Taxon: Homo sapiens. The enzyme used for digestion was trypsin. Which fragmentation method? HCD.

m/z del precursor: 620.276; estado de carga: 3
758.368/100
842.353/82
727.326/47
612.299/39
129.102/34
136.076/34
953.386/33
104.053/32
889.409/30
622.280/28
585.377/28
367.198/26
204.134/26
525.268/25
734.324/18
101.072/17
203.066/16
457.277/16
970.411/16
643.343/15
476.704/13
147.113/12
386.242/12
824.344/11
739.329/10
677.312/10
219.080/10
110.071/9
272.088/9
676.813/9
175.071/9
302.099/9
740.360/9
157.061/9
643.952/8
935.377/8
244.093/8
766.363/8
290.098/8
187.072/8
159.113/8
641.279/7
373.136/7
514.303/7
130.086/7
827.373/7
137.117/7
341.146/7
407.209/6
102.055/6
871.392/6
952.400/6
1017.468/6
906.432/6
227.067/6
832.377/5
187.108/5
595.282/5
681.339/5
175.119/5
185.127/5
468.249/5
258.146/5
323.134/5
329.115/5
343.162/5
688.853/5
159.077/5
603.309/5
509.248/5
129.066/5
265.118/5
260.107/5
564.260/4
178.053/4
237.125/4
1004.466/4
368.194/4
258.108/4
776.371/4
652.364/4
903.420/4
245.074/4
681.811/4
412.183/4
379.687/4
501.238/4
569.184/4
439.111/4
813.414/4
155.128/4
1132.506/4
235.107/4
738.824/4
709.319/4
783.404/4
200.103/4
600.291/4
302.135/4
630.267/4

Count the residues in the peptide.
A total of 18 residues.

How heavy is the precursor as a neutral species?
First m/z − 1.00728, then × 3: 1857.806 Da.

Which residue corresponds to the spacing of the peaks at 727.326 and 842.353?
Gap: 115.027 | Match: aspartate (D) | Residue mass: 115.027

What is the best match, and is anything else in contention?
{"KTGVAGEDMQDN(+0.98)SGTYGK": "very strong"}

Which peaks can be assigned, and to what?
b8 = 758.37 | y8 = 842.35 | y7 = 727.33 | y6 = 612.30 | y1-H2O = 129.10 | imm. Y = 136.08 | y9-NH3 = 953.39 | imm. M = 104.05 | b9 = 889.41 | y3 = 367.20 | y2 = 204.13 | y5 = 525.27 | imm. Q = 101.07 | internal-N(+0.98)S = 203.07 | b5 = 457.28 | y9 = 970.41 | b7 = 643.34 | y9-H2O^2+ = 476.70 | y1 = 147.11 | b4 = 386.24 | y8-H2O = 824.34 | internal-N(+0.98)S-CO = 175.07 | internal-GED = 302.10 | b8-H2O = 740.36 | internal-QD = 244.09 | internal-GE = 187.07 | internal-AGED = 373.14 | b6 = 514.30 | y1-NH3 = 130.09 | imm. E = 102.06 | b9-H2O = 871.39 | y9-H2O = 952.40 | b10 = 1017.47 | y2-NH3 = 187.11 | y4 = 468.25 | internal-TGV = 258.15 | internal-TG = 159.08 | internal-AG = 129.07 | internal-TY = 265.12 | internal-MQ = 260.11 | internal-TY-CO = 237.13 | internal-AGE = 258.11 | b8^2+ = 379.69 | y7-H2O = 709.32